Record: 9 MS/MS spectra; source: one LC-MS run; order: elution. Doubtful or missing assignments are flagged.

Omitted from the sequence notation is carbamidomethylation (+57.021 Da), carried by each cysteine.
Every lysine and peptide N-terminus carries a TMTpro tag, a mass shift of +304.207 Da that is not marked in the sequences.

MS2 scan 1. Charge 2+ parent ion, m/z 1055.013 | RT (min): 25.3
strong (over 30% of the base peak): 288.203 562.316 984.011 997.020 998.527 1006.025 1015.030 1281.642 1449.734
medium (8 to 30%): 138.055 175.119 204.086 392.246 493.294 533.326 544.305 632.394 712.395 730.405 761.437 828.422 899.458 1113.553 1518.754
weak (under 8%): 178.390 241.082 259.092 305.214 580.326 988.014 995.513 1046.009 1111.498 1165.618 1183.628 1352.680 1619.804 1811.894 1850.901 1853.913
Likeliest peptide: STS[Phospho]PAPADVAPAQEDLR (prob. 0.99)
Neutral mass: 2108.011 Da
Peak labels: y1+ 175.119, y2+ 288.203, whole tag 305.214, b1+ 392.246, b2+ 493.294, b3-H3PO4+ 562.316, b5-H3PO4+ 730.405, y7+ 828.422, y8+ 899.458, y9+ 998.527, parent-H3PO4++ 1006.025, parent-H2O++ 1046.009, b8+ 1111.498, y10+ 1113.553, b10-H3PO4+ 1183.628, y13+ 1352.680, y15-H3PO4+ 1518.754, y16-H3PO4+ 1619.804

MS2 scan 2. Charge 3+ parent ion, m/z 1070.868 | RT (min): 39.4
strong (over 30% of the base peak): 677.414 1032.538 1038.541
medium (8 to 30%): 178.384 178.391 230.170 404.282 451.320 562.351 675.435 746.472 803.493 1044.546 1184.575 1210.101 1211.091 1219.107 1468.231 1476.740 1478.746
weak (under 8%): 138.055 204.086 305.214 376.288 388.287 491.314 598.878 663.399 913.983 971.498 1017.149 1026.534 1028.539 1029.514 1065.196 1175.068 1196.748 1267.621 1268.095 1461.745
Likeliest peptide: VSALAGPS[Phospho]SDDENEEESKPEK (prob. 0.55) / VSALAGPSS[Phospho]DDENEEESKPEK (prob. 0.45)
Neutral mass: 3209.582 Da
Peak labels (best match): whole tag 305.214, a1+ 376.288, b1+ 404.282, y1+ 451.320, b2+ 491.314, b3+ 562.351, y5++ 598.878, y6++ 663.399, b4+ 675.435, y3+ 677.414, b5+ 746.472, b6+ 803.493, y10++ 913.983, y11++ 971.498, parent-NH3+++ 1065.196, y5+ 1196.748

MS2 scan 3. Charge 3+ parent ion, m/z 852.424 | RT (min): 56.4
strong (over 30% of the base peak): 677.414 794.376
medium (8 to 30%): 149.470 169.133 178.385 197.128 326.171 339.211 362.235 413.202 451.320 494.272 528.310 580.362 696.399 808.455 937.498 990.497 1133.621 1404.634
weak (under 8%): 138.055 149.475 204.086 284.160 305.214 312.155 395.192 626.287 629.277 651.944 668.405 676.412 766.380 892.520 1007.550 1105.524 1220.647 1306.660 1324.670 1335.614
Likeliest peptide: GPS[Phospho]PAPVDTESPVEMPEK (prob. 0.99)
Neutral mass: 2554.250 Da
Peak labels: internal PV-CO 169.133, internal PV 197.128, internal SPV 284.160, whole tag 305.214, internal PVD 312.155, internal PVE 326.171, y3++ 339.211, b1+ 362.235, internal PVDT 413.202, y1+ 451.320, b3-H3PO4+ 528.310, y2+ 580.362, b3+ 626.287, internal PS[Phospho]PAPV 629.277, y3+ 677.414, b5-H3PO4+ 696.399, a5+ 766.380, b5+ 794.376, y4+ 808.455, b7-H3PO4+ 892.520, y5+ 937.498, b7+ 990.497, b8-H3PO4+ 1007.550, b8+ 1105.524, y7+ 1133.621, y8+ 1220.647, b11-H3PO4+ 1324.670, b10+ 1335.614, b11-H2O+ 1404.634

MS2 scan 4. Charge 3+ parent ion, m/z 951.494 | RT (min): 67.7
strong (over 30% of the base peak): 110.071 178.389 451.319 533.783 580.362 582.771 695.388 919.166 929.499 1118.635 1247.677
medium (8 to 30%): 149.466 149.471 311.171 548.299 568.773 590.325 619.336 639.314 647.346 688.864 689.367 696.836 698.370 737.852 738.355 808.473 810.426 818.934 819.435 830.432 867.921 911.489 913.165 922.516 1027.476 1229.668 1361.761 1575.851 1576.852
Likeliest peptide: S[Phospho]SSAPNVHINTIEPVNIDEK (prob. 0.45) / SSS[Phospho]APNVHINTIEPVNIDEK (prob. 0.30) / SS[Phospho]SAPNVHINTIEPVNIDEK (prob. 0.20)
Neutral mass: 2851.460 Da
Peak labels (best match): immonium H 110.071, internal PNV 311.171, y1+ 451.319, b8-H3PO4++ 533.783, b3-H3PO4+ 548.299, y2+ 580.362, b8++ 582.771, b9-H3PO4++ 590.325, b4-H3PO4+ 619.336, b9++ 639.314, b10-H3PO4++ 647.346, y3+ 695.388, b11-H2O++ 737.852, b11-H2O++ 13C 738.355, y4+ 808.473, b13-H3PO4++ 818.934, b13-H3PO4++ 13C 819.435, b6-H3PO4+ 830.432, b13++ 867.921, y5+ 922.516, b7-H3PO4+ 929.499, b7+ 1027.476, y7+ 1118.635, y8-H2O+ 1229.668, y8+ 1247.677, y11+ 1575.851, y11+ 13C 1576.852

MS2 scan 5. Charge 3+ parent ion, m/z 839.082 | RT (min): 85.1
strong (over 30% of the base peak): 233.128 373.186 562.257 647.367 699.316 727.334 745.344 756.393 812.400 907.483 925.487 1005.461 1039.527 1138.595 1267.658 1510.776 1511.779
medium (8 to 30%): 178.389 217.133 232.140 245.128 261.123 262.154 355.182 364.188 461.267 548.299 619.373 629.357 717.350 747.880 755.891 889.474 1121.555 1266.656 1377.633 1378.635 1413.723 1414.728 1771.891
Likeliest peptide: SS[Phospho]SVPYPFQVNLLHNSEGR (prob. 0.50) / S[Phospho]SSVPYPFQVNLLHNSEGR (prob. 0.40) / SSS[Phospho]VPYPFQVNLLHNSEGR (prob. 0.05)
Neutral mass: 2514.224 Da
Peak labels (best match): internal PF-CO 217.133, y2+ 232.140, internal PY-CO 233.128, internal PF 245.128, internal PY 261.123, internal PFQ 373.186, b2-H3PO4+ 461.267, b3-H3PO4+ 548.299, y5+ 562.257, b4-H3PO4+ 647.367, y6+ 699.316, a4+ 717.350, b4-H2O+ 727.334, b4+ 745.344, y13++ 755.891, y7+ 812.400, b6-H3PO4+ 907.483, y8+ 925.487, b6+ 1005.461, y9+ 1039.527, y10+ 1138.595, y11+ 1266.656, y11+ 13C 1267.658, b9+ 1377.633, b9+ 13C 1378.635, y12+ 1413.723, y12+ 13C 1414.728, y13+ 1510.776

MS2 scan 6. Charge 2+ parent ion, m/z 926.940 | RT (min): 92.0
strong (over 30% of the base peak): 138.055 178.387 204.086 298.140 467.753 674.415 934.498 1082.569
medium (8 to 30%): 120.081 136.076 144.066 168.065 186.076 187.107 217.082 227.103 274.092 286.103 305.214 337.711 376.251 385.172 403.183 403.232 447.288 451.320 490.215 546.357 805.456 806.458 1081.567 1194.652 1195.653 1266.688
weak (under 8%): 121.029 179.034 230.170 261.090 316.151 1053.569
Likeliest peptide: AAVQMEFLASSES[Phospho]V (prob. 0.55) / AAVQMEFLASS[Phospho]ESV (prob. 0.25) / AAVQMEFLAS[Phospho]SESV (prob. 0.15)
Neutral mass: 1851.865 Da
Peak labels (best match): immonium F 120.081, y2-H3PO4+ 187.107, whole tag 305.214, y3-H3PO4+ 316.151, b1+ 376.251, y4-H3PO4+ 403.183, b2+ 447.288, y5-H3PO4+ 490.215, b3+ 546.357, b4+ 674.415, b5+ 805.456, b6+ 934.498, a7+ 1053.569, b7+ 1081.567, b8+ 1194.652

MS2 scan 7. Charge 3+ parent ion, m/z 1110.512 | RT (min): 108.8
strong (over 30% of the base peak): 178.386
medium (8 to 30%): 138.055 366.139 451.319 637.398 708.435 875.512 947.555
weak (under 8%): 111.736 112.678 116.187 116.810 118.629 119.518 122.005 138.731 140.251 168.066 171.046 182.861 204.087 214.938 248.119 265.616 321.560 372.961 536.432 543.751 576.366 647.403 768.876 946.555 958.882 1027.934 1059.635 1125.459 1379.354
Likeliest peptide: SLAALDALNT[Phospho]DDENDEEEYEAWK (prob. 0.50) / SLAALDALNTDDENDEEEY[Phospho]EAWK (prob. 0.40)
Neutral mass: 3328.514 Da
Peak labels (best match): y1+ 451.319, b3+ 576.366, y2+ 637.398, b4+ 647.403, y3+ 708.435, b6+ 875.512, b7+ 946.555, b8+ 1059.635

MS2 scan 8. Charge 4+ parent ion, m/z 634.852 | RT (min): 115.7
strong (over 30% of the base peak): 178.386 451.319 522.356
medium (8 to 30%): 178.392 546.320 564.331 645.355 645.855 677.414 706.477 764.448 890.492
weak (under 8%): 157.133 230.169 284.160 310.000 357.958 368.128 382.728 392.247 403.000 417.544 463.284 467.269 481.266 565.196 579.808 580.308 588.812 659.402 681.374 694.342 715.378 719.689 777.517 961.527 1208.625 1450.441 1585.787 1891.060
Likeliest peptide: SATISGS[Phospho]ATNLASLTAALAK (prob. 0.95)
Neutral mass: 2535.379 Da
Peak labels: b1+ 392.247, y1+ 451.319, b2+ 463.284, y2+ 522.356, b3-H2O+ 546.320, b3+ 564.331, b4-H2O+ 659.402, b4+ 677.414, y4+ 706.477, b5+ 764.448, y5+ 777.517, b7-H3PO4+ 890.492, b8-H3PO4+ 961.527

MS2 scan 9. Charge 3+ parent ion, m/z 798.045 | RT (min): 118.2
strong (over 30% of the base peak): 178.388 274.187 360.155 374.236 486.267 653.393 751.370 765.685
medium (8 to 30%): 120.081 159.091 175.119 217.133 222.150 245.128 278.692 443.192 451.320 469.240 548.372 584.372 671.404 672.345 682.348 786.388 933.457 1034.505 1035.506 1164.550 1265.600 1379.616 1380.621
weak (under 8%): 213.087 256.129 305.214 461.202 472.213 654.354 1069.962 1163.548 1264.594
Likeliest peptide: S[Phospho]PLSPFDTETFNWPDVR (prob. 0.99)
Neutral mass: 2391.113 Da
Peak labels: immonium F 120.081, immonium W 159.091, y1+ 175.119, internal PD 213.087, internal PF-CO 217.133, internal PF 245.128, y2+ 274.187, whole tag 305.214, internal PFD 360.155, internal PFDT 461.202, y4-NH3+ 469.240, b1+ 472.213, y4+ 486.267, b3-H3PO4+ 584.372, a3+ 654.354, b4-H3PO4+ 671.404, y5+ 672.345, b3+ 682.348, b4-H2O+ 751.370, y6+ 786.388, y7+ 933.457, y8+ 1034.505, y8+ 13C 1035.506, y9+ 1163.548, y9+ 13C 1164.550, y10+ 1264.594, y10+ 13C 1265.600, y11+ 1379.616, y11+ 13C 1380.621

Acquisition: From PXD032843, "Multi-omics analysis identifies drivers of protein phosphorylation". The sample comes from Mus musculus. Conditions of this sample: strain: Collaborative Cross strains (mixed in multiplex); material: kidney; treatment: fasted 6 hours; extract: Fe-NTA phosphopeptide enrichment; multiplexed samples: male and female mice of 58 Collaborative Cross strains plus pooled reference. The proteins were cleaved with trypsin. Spectra were acquired by HCD fragmentation.